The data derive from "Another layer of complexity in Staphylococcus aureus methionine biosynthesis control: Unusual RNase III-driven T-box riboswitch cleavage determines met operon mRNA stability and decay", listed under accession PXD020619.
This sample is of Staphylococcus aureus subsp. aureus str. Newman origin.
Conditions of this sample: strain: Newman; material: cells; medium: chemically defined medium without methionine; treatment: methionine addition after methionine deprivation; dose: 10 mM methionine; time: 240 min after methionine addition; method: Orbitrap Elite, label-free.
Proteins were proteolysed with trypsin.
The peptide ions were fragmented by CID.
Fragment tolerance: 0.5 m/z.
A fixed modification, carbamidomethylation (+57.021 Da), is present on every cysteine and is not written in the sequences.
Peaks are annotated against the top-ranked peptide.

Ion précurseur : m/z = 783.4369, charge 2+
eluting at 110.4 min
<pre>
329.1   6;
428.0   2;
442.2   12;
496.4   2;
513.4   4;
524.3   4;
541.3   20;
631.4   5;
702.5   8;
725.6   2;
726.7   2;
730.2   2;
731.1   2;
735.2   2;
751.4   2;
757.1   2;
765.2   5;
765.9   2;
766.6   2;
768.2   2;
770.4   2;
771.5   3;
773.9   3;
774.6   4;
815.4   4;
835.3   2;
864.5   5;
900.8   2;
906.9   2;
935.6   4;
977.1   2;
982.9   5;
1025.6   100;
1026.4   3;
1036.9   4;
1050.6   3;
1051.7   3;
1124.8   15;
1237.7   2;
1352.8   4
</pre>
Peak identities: 1025.6 [y9]; 541.3 [b5]; 1124.8 [y10]; 442.2 [b4]; 702.5 [y6]; 329.1 [b3]; 864.5 [b8]; 631.4 [y5]; 524.3 [b5-NH3]; 1352.8 [y12]; 935.6 [b9]; 774.6 [p-H2O++]; 815.4 [y7]; 1050.6 [b10]; 726.7 [y13++]; 751.4 [b7]
Putative peptide: NVDIVPIIADVQNR (prob. 0.99)
Modifications: none | Elemental formula: C68H116N20O22 | Precursor error: +1.2 ppm | Matched intensity: 76% | Bonds covered: 9 of 13 | Protein: Polysaccharide biosynthesis protein CapD (capD, A0A0H3KA15) | Location: 337-350 | Species: Staphylococcus aureus | Precursor neutral mass: 1564.859 Da